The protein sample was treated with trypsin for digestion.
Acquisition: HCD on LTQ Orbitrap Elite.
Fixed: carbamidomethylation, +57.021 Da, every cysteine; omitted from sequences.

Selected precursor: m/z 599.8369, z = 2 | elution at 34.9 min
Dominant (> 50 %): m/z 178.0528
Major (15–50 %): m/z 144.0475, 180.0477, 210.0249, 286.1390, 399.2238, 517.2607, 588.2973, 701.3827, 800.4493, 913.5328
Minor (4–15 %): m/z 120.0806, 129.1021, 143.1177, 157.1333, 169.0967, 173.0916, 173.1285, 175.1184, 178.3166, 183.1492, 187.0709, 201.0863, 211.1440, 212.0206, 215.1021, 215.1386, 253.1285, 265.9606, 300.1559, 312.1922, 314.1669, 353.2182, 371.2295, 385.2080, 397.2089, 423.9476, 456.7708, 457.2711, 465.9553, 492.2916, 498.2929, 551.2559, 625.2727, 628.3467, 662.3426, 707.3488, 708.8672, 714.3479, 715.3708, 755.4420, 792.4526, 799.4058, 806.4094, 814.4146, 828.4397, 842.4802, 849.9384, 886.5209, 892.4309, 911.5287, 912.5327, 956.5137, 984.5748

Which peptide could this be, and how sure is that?
VN[Deamidated]AIVIAPADSK
Chance of being right: 0.98

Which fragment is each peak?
[(129.1021, "y1-H2O"), (215.1021, "b2"), (286.1390, "b3"), (300.1559, "int. N[Deamidated]AI"), (353.2182, "int. IAPA"), (371.2295, "a4"), (399.2238, "b4"), (457.2711, "y9 2+"), (498.2929, "b5"), (517.2607, "y5"), (588.2973, "y6"), (701.3827, "y7"), (800.4493, "y8"), (913.5328, "y9"), (984.5748, "y10")]